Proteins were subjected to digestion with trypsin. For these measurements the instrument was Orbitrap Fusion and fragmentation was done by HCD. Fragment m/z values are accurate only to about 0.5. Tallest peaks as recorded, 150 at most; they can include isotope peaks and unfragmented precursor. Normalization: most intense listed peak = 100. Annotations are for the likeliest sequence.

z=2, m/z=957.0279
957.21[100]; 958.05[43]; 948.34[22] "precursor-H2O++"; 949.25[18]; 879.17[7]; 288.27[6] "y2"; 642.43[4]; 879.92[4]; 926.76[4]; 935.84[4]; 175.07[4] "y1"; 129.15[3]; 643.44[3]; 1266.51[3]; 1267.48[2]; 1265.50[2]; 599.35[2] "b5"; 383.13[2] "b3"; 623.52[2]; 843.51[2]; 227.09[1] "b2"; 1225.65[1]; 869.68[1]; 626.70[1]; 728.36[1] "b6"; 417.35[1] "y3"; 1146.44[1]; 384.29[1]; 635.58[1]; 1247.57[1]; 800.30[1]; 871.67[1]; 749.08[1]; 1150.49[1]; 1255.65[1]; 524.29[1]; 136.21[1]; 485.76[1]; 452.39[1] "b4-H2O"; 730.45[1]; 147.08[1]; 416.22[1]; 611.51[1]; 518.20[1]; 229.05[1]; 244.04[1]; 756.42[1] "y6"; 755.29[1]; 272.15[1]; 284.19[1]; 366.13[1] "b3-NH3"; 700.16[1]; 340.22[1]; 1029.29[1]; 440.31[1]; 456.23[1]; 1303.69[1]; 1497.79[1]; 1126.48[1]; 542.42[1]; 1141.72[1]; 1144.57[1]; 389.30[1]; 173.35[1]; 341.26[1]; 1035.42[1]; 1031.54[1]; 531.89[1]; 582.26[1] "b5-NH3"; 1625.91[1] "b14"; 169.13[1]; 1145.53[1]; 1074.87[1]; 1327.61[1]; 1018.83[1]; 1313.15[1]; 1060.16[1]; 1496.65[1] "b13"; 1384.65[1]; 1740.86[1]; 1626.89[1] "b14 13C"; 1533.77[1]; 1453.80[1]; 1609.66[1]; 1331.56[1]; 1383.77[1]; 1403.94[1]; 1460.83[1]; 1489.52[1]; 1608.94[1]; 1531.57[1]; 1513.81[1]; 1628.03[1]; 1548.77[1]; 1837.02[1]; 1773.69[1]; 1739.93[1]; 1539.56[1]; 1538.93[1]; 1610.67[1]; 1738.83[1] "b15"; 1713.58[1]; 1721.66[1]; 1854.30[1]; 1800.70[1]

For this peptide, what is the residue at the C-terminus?
R, that is, arginine.

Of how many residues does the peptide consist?
The peptide is 16 residues long.

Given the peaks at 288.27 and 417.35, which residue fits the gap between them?
That is a gap of 129.08, so it matches glutamate (E) (residue mass 129.04).

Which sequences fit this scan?
#1 LLRSEESVSRLPEEIR 99%